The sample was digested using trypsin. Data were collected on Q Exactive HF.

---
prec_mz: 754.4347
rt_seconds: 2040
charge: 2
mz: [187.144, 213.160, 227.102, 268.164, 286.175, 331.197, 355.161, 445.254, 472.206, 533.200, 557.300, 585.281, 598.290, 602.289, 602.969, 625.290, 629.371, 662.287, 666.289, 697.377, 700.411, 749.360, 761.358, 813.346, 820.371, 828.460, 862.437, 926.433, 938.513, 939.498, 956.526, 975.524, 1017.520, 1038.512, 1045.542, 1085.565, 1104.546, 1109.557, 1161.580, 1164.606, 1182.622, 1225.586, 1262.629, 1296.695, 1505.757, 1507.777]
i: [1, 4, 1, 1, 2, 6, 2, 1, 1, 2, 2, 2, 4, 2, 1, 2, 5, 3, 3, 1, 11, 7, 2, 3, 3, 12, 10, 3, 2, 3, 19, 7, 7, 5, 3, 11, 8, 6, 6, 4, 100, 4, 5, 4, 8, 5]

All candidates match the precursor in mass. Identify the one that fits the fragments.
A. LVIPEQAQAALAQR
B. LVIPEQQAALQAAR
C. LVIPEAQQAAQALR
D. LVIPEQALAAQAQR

Option: B; peptide: LVIPEQQAALQAAR. Tally of matched b and y ions: 6 for A, 8 for B, 5 for C and 5 for D.

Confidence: confident, 99%
Identified fragments:
m/z 213.160: b_2
m/z 227.102: internal PE
m/z 355.161: internal PEQ
m/z 445.254: y_4
m/z 625.290: internal PEQQAA
m/z 629.371: y_6
m/z 700.411: y_7
m/z 828.460: y_8
m/z 939.498: y_9-NH3
m/z 956.526: y_9
m/z 1085.565: y_10
m/z 1164.606: y_11-H2O
m/z 1182.622: y_11